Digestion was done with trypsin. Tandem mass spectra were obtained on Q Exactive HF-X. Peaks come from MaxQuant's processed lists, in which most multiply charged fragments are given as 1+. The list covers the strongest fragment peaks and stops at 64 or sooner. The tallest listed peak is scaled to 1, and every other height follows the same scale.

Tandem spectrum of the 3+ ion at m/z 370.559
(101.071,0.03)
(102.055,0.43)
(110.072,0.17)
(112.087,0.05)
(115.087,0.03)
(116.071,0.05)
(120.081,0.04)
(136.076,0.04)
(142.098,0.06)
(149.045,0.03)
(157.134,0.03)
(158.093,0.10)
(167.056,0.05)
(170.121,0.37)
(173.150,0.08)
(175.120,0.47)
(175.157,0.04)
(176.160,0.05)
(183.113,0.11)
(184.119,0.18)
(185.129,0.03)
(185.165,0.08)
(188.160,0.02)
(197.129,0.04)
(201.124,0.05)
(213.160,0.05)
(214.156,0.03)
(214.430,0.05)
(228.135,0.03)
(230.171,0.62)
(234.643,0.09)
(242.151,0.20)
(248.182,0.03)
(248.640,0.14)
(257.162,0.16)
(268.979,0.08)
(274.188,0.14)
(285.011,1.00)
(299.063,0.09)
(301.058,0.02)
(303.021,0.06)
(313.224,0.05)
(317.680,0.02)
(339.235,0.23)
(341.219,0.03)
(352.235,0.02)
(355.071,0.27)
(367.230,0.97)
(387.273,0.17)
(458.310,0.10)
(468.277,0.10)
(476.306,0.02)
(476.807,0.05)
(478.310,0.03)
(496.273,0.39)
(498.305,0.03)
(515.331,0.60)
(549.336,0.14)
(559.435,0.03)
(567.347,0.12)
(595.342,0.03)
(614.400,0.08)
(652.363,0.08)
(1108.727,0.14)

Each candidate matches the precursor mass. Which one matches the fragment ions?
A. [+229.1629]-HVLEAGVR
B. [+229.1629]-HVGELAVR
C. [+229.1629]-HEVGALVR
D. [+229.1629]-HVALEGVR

Option C: [+229.1629]-HEVGALVR.

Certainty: confident, 99%
Fragment ions:
* 102.06 = immonium E
* 110.07 = immonium H
* 112.09 = immonium R-NH3
* 157.13 = internal AL-CO
* 158.09 = y1-NH3
* 175.12 = y1
* 184.12 = b1^2+
* 185.13 = internal AL
* 185.17 = internal LV-CO
* 213.16 = internal LV
* 228.14 = internal VGA
* 230.17 = whole tag
* 242.15 = internal GAL
* 248.64 = b2^2+
* 257.16 = y2-NH3
* 274.19 = y2
* 317.68 = b4-H2O^2+
* 339.24 = a1
* 341.22 = internal VGAL
* 367.23 = b1
* 387.27 = y3
* 458.31 = y4
* 468.28 = b7^2+
* 496.27 = b2
* 498.31 = y5-NH3
* 515.33 = y5
* 567.35 = a3
* 595.34 = b3
* 614.40 = y6
* 652.36 = b4